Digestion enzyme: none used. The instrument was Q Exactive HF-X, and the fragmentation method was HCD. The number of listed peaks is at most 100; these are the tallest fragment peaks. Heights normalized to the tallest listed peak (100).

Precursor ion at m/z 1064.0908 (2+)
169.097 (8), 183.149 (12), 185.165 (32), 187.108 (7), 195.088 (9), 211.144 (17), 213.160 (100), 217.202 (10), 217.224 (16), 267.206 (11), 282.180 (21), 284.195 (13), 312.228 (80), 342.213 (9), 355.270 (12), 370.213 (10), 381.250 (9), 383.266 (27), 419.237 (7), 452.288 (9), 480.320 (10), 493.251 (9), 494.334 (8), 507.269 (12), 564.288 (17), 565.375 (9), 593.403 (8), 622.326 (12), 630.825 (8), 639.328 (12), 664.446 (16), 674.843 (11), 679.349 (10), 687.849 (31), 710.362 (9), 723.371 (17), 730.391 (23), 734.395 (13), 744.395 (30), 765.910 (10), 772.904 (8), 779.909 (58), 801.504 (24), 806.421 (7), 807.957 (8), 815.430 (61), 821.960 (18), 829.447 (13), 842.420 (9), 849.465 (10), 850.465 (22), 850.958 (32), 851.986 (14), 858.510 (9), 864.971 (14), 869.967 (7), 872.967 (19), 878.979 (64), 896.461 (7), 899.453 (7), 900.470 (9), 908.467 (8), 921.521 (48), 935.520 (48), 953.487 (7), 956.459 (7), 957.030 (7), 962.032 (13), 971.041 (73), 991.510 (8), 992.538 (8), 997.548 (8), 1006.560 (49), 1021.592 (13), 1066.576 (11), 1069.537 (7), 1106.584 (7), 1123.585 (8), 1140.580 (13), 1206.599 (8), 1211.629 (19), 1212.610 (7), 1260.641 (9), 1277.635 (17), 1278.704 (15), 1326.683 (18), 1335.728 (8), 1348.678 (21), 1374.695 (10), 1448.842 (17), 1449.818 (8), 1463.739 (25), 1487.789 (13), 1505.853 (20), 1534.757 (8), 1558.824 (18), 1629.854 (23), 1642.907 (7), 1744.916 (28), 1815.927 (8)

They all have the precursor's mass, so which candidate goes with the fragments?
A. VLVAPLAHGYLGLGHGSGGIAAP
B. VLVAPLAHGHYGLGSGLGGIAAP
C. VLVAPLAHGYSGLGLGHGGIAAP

Answer: C

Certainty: secure
Peak assignments: 169.097: y2-H2O, 183.149: PL-CO internal, 185.165: a2, 187.108: y2, 195.088: HG internal, 211.144: PL internal, 213.160: b2, 282.180: APL internal, 284.195: LVA internal, 312.228: b3, 355.270: a4, 381.250: LVAP internal, 383.266: b4, 419.237: PLAH internal, 480.320: b5, 593.403: b6, 622.326: y7, 639.328: PLAHGY internal, 664.446: b7, 679.349: y8, 723.371: y16-H2O++, 801.504: b8, 815.430: y18-H2O++, 821.960: b17++, 849.465: y10, 850.465: b18++, 858.510: b9, 869.967: b19-H2O++, 872.967: y19++, 878.979: b19++, 908.467: y20++, 935.520: b20++, 962.032: b21-H2O++, 971.041: b21++, 997.548: b22-H2O++, 1006.560: b22++, 1021.592: b10, 1106.584: y13, 1278.704: b13, 1326.683: y15, 1335.728: b14, 1448.842: b15, 1463.739: y16, 1505.853: b16, 1534.757: y17, 1629.854: y18-H2O, 1642.907: b17, 1744.916: y19, 1815.927: y20